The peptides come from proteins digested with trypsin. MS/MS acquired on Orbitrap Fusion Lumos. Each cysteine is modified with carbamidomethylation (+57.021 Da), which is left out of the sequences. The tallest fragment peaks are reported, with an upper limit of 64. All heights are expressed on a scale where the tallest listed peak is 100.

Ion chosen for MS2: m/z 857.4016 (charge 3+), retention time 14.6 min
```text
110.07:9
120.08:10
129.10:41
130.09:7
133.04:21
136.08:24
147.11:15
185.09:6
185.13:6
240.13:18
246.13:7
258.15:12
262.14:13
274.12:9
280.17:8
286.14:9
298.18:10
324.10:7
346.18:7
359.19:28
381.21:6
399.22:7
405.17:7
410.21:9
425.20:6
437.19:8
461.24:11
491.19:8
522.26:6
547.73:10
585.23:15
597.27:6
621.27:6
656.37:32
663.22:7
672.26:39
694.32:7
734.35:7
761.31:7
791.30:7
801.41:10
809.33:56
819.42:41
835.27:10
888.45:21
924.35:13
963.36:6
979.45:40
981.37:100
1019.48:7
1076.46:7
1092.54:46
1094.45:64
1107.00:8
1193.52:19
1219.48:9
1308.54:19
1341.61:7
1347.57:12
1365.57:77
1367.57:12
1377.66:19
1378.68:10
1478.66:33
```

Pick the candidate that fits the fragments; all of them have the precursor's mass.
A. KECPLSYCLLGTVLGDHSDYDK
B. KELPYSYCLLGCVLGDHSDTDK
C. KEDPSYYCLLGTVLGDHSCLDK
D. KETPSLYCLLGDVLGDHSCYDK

D fits best. In terms of matched b and y ions, the counts are 4 for A, 3 for B, 3 for C and 25 for D.

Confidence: 0.99
Labelled peaks: y1 +K at 147.11 | y2 +D at 262.14 | y3 +Y at 425.20 | y4 +C at 585.23 | y5 +S at 672.26 | y6 +H at 809.33 | y6^2+ at 405.17 | y7 +D at 924.35 | y8 +G at 981.37 | y8^2+ at 491.19 | y9 +L at 1094.45 | y9^2+ at 547.73 | y10 +V at 1193.52 | y10^2+ at 597.27 | y11 +D at 1308.54 | y12 +G at 1365.57 | y13 +L at 1478.66 | b2 +KE at 258.15 | b3 +T at 359.19 | b6 +PSL at 656.37 | b7 +Y at 819.42 | b7^2+ at 410.21 | b8 +C at 979.45 | b9 +L at 1092.54 | b12 +LGD at 1377.66 | y1-H2O at 129.10 | y1-NH3 at 130.09 | y6-H2O at 791.30 | y8-H2O at 963.36 | y12-H2O at 1347.57 | b2-H2O at 240.13 | b7-H2O at 801.41 | int. PS at 185.09 | int. CL-CO at 246.13 | int. CL at 274.12 | int. PSL-H2O at 280.17 | int. TPS at 286.14 | int. PSL at 298.18 | int. YC at 324.10 | int. TPSL at 399.22 | int. PSLY at 461.24 | int. PSLYCL at 734.35 | immonium H at 110.07 | immonium C(cam) at 133.04 | immonium Y at 136.08